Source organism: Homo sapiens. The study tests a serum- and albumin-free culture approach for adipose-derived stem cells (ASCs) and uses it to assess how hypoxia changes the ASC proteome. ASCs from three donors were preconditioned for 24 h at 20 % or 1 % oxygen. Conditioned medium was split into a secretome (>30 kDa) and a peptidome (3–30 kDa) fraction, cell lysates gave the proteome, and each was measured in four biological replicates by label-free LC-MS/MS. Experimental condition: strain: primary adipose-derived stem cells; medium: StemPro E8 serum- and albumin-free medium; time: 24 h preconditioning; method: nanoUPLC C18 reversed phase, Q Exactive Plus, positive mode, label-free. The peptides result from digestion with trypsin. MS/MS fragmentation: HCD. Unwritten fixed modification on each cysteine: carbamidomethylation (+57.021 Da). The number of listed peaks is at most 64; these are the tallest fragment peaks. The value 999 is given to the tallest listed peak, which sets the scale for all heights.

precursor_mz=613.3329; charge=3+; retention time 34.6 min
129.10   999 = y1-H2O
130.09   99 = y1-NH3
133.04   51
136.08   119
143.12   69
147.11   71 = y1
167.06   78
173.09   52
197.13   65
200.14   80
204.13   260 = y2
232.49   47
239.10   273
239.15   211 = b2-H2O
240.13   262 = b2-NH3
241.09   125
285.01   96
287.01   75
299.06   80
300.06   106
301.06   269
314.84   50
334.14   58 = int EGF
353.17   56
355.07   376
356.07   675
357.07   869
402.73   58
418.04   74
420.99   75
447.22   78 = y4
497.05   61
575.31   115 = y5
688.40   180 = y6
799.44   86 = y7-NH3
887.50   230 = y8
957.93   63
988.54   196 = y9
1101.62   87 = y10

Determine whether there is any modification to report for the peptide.
No.

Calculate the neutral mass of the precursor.
A neutral mass of 1836.977 Da follows from (m/z − 1.00728) × 3.

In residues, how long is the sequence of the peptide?
Number of residues: 16.

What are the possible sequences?
QKEGFFLTAQLKQDGK
Conf.: firm
Other contenders: none in contention